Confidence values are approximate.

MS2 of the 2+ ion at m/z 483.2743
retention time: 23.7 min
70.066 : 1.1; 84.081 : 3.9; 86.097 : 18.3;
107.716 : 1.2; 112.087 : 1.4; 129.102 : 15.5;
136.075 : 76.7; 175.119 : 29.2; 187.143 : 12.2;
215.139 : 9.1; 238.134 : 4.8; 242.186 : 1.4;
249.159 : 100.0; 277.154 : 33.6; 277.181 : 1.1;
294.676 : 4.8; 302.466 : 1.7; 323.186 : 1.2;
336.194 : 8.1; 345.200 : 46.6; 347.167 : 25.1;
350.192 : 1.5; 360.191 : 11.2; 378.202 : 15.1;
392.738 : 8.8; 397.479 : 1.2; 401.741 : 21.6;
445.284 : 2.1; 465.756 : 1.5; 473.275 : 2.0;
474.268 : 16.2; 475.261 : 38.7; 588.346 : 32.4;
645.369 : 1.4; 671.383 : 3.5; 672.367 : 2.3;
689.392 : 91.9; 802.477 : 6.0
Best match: YLTLKGDR
Confidence: 99%
Formula: C43H72N12O13 | Explained intensity: 95% | Backbone bonds with an ion: 6 of 7 | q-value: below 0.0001 | Taxon: Nasonia vitripennis | Residues whose order the peaks leave open: G6-D7
Labelled peaks: 175.119 -> y1 +R | 347.167 -> y3 +GD | 475.261 -> y4 +K | 238.134 -> y4 2+ | 588.346 -> y5 +L | 294.676 -> y5 2+ | 689.392 -> y6 +T | 345.200 -> y6 2+ | 802.477 -> y7 +L | 401.741 -> y7 2+ | 277.154 -> b2 +YL | 378.202 -> b3 +T | 671.383 -> y6-H2O | 672.367 -> y6-NH3 | 336.194 -> y6-H2O 2+ | 392.738 -> y7-H2O 2+ | 360.191 -> b3-H2O | 473.275 -> b4-H2O | 249.159 -> a2 | 474.268 -> precursor-H2O 2+ | 187.143 -> internal-LT-CO | 215.139 -> internal-LT | 242.186 -> internal-LK | 84.081 -> immonium K-NH3 | 86.097 -> immonium L/I | 112.087 -> immonium R-NH3 | 136.075 -> immonium Y

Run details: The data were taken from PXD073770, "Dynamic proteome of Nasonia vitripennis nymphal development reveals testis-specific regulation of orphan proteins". Organism: Nasonia vitripennis. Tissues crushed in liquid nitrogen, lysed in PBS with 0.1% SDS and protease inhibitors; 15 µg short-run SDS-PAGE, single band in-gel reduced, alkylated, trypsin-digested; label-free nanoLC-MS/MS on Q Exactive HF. For digestion, trypsin was used. The data come from Q Exactive HF.